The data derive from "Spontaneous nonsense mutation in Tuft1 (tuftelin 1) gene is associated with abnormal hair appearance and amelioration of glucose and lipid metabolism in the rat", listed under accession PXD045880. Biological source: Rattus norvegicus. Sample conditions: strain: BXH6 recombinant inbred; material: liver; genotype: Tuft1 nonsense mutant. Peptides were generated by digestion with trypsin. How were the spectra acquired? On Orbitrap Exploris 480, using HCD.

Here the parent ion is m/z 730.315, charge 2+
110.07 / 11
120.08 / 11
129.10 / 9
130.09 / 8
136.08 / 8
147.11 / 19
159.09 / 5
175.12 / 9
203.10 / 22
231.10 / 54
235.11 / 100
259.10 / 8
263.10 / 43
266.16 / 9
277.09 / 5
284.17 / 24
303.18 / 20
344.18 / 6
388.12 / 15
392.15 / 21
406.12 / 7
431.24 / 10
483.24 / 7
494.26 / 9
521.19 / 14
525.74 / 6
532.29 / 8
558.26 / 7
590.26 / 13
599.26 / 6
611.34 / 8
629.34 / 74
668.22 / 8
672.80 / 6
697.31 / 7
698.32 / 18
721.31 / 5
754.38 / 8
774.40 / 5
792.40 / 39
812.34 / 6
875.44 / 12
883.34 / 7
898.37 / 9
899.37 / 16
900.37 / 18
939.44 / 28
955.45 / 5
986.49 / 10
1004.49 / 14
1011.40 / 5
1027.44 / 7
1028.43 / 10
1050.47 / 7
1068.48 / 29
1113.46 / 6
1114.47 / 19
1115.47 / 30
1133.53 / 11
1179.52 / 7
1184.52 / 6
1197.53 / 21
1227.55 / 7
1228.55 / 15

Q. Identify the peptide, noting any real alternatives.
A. DFEEM(ox)YPTFHK
Probability correct: 0.99

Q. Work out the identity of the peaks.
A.
immonium H 110.07
immonium F 120.08
y1-18 129.10
y1-17 130.09
immonium Y 136.08
y1 147.11
a2 235.11
b2 263.10
y2-18 266.16
internal EM(ox) 277.09
y2 284.17
b3 392.15
y3 431.24
internal PTFH 483.24
b4 521.19
y8-18^2+ 525.74
y4 532.29
y9-18^2+ 590.26
y9^2+ 599.26
y5 629.34
b5 668.22
y10^2+ 672.80
parent-64^2+ 698.32
parent-18^2+ 721.31
y6-18 774.40
y6 792.40
y7-64 875.44
y7 939.44
y8-64 1004.49
y8-18 1050.47
y8 1068.48
y9-64 1133.53
y9-18 1179.52
y9 1197.53

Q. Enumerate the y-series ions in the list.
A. y1, y2, y3, y4, y5, y6, y7, y8, y9 and y10.